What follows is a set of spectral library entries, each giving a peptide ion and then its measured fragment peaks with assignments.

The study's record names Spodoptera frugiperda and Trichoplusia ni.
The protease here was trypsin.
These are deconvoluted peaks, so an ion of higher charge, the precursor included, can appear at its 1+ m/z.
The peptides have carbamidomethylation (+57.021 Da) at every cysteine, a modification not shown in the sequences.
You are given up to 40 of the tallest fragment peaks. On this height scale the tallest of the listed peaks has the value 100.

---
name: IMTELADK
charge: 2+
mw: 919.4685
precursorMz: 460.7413
peak_mz: [676.35, 217.14, 807.39, 260.20, 169.13, 147.11, 333.18, 201.09, 446.26, 231.10, 129.10, 262.14, 789.38, 120.08, 130.09, 245.13, 695.35, 387.22, 628.37, 344.18, 575.31, 136.08, 251.10, 279.17, 300.16, 267.12, 344.13, 362.14, 749.39, 791.44, 415.22, 242.19, 203.10, 431.24, 676.48, 175.12, 233.10, 371.23, 298.14, 535.30]
relInt: [100, 70, 65, 64, 58, 39, 30, 27, 27, 24, 23, 20, 18, 15, 12, 11, 11, 11, 11, 10, 10, 9, 9, 8, 8, 8, 6, 4, 4, 4, 4, 3, 3, 3, 3, 3, 3, 3, 3, 3]
ann: ["y(6)", "a(2)", "y(7)", null, null, "y(1)", "y(3)", null, "y(4)", "internal TE", "y(1)-H2O", "y(2)", "y(7)-H2O", null, "y(1)-NH3", "b(2)", null, null, null, "internal TEL", "y(5)", null, null, null, "internal LAD", null, null, "internal MTE", null, null, "internal TELA", null, "internal TE-CO", null, null, null, "internal MT", null, null, null]
Posterior probability: 0.99

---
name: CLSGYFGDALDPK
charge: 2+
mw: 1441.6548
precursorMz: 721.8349
peak_mz: [246.13, 907.43, 244.17, 1169.55, 862.43, 274.12, 926.39, 1082.52, 715.37, 120.08, 308.07, 133.04, 619.28, 361.15, 1134.57, 147.11, 422.12, 136.08, 129.10, 308.12, 1025.51, 178.21, 543.31, 213.16, 226.15, 155.12, 191.12, 185.16, 183.11, 229.10, 472.21, 1020.52, 320.12, 1885.96, 1228.68, 175.12, 165.07, 201.11, 306.16, 811.38]
relInt: [100, 72, 59, 48, 21, 20, 14, 14, 13, 12, 12, 11, 11, 11, 10, 10, 10, 10, 9, 9, 9, 8, 8, 7, 7, 7, 7, 7, 7, 6, 6, 6, 6, 5, 5, 4, 3, 3, 3, 3]
ann: ["a(2)", null, "y(2)", "y(11)", "y(8)", "b(2)", null, "y(10)", "y(7)", "imm(F)", null, "a(1)", null, "b(3)", null, "y(1)", null, "imm(Y)", "y(1)-H2O", "internal SGY", "y(9)", null, "y(5)", null, "y(2)-H2O", null, null, null, null, null, null, null, "internal FGD", null, null, null, null, null, null, null]
Posterior probability: 0.99